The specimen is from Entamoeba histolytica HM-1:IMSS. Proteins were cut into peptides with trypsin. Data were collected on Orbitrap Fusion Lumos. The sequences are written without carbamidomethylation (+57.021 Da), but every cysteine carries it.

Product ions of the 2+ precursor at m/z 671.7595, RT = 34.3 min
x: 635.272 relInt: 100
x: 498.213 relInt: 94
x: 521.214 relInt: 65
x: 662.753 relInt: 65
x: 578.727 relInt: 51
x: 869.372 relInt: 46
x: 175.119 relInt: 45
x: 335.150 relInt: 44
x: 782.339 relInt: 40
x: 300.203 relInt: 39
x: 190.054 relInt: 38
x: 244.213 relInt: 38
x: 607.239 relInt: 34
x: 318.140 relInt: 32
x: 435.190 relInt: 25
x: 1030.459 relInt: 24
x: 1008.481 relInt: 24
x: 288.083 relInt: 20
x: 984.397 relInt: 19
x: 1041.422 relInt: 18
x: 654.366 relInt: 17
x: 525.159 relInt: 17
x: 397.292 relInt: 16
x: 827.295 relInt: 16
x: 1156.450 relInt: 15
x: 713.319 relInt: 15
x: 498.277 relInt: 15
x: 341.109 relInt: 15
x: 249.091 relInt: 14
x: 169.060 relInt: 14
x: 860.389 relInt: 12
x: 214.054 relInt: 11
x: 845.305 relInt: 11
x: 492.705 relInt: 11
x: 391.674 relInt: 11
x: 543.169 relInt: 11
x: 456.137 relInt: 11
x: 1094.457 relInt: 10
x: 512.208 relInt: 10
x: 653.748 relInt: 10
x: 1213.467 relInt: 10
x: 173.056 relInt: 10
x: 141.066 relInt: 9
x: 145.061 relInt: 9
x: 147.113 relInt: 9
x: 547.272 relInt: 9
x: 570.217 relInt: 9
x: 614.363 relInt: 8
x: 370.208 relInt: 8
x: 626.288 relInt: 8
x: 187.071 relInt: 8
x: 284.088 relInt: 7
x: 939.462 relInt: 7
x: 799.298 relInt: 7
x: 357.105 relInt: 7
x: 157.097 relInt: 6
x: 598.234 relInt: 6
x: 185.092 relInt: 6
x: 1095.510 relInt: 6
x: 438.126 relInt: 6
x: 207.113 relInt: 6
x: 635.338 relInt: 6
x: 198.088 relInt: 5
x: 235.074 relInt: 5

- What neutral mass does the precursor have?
  The expression (m/z − 1.00728) × 2 evaluates to 1341.504 Da.

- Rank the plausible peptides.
  EGN[+0.9840]GDSFHYCR, probability 0.99

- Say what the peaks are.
  145.061 → int GN[+0.9840]-CO
169.060 → b2-H2O
173.056 → int GN[+0.9840]
175.119 → y1
187.071 → b2
284.088 → b3-H2O
288.083 → int N[+0.9840]GD
335.150 → y2
341.109 → b4-H2O
391.674 → y5^2
435.190 → y6^2
456.137 → b5-H2O
492.705 → y7^2
498.213 → y3
512.208 → y8-H2O^2
521.214 → y8^2
543.169 → b6-H2O
570.217 → y9-NH3^2
578.727 → y9^2
598.234 → y10-H2O^2
607.239 → y10^2
635.272 → y4
662.753 → precursor-H2O^2
782.339 → y5
827.295 → b8-H2O
845.305 → b8
869.372 → y6
984.397 → y7
1041.422 → y8
1156.450 → y9
1213.467 → y10

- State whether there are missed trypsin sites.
  Missed cleavages: none.